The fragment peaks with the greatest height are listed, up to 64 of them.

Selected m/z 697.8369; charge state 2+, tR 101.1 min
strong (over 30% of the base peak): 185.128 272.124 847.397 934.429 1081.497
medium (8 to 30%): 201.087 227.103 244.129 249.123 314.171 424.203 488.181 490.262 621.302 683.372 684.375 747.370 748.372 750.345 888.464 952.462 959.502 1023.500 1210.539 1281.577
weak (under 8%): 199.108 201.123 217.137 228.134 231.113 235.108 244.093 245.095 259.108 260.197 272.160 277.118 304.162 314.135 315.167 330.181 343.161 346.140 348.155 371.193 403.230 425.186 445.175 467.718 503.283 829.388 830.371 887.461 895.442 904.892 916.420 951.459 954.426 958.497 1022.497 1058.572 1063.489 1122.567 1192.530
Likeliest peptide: LAEFSPEMSVER, 99%
Mods: none
Calculated monoisotopic mass: 1393.6548 Da
Precursor error: +3.2 ppm
Cleavages seen: 10 of 11
Organism: Chlorobaculum tepidum
Neutral mass: 1393.659 Da
Order not shown by the fragments: E11-R12
Fragment annotation: 185.13 (b2), 199.11 (internal PE-CO), 201.09 (internal AE), 227.10 (internal PE), 235.11 (internal FS), 249.12 (internal EF-CO), 259.11 (internal EF-H2O), 277.12 (internal EF), 304.16 (y2), 314.14 (internal SPE), 314.17 (b3), 348.16 (internal AEF), 403.23 (y3), 424.20 (y7++), 445.18 (internal SPEM), 467.72 (y8++), 490.26 (y4), 621.30 (y5), 750.35 (y6), 829.39 (y7-H2O), 830.37 (y7-NH3), 847.40 (y7), 916.42 (y8-H2O), 934.43 (y8), 1063.49 (y9-H2O), 1081.50 (y9), 1192.53 (y10-H2O), 1210.54 (y10), 1281.58 (y11)
Likely also present: DGVVAGFPM[Oxidation]QDIK, 2+, precursor 696.84. Ions: 260.20 (y2), 272.12 (b3), 371.19 (b4), 503.28 (y4), 747.37 (y6), 951.46 (y8), 1022.50 (y9)

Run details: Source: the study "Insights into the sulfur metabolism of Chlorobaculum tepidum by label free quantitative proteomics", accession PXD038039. The material is from Chlorobaculum tepidum TLS. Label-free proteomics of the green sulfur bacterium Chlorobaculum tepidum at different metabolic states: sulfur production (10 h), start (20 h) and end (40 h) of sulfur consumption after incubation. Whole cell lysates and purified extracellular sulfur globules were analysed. The sample: material: whole cell lysate; time: 20 hours post incubation. Proteins were subjected to digestion with trypsin. Dissociation method: HCD.